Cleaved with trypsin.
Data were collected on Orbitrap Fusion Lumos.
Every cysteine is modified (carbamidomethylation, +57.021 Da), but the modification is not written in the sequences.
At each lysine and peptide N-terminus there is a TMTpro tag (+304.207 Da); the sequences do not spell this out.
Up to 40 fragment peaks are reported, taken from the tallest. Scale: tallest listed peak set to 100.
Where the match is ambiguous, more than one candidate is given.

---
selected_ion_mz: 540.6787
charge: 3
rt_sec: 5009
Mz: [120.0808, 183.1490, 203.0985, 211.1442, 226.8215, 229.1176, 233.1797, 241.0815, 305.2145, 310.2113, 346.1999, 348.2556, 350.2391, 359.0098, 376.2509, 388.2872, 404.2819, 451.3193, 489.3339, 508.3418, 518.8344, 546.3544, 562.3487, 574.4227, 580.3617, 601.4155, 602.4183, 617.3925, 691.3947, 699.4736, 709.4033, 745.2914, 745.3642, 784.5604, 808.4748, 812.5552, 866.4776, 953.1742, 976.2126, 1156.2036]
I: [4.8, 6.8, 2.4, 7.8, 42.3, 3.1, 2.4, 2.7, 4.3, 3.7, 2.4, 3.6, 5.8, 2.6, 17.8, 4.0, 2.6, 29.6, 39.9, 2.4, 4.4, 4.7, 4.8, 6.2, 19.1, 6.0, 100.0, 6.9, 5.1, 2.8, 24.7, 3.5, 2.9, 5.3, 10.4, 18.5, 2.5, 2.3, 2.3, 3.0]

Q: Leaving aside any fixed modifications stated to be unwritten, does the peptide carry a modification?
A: No, there is none to report.

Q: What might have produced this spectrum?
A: ALLPLVEEK, probability 0.99

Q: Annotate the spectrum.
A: y1 = 451.3193; y2 = 580.3617; y3 = 709.4033; y4 = 808.4748; b1 = 376.2509; b2 = 489.3339; b3 = 602.4183; b4 = 699.4736; b5 = 812.5552; y2-H2O = 562.3487; y3-H2O = 691.3947; y3-H2O²⁺ = 346.1999; a1 = 348.2556; a3 = 574.4227; a5 = 784.5604; LP-CO internal = 183.1490; LP internal = 211.1442; VE internal = 229.1176; PLV internal = 310.2113; intact tag = 305.2145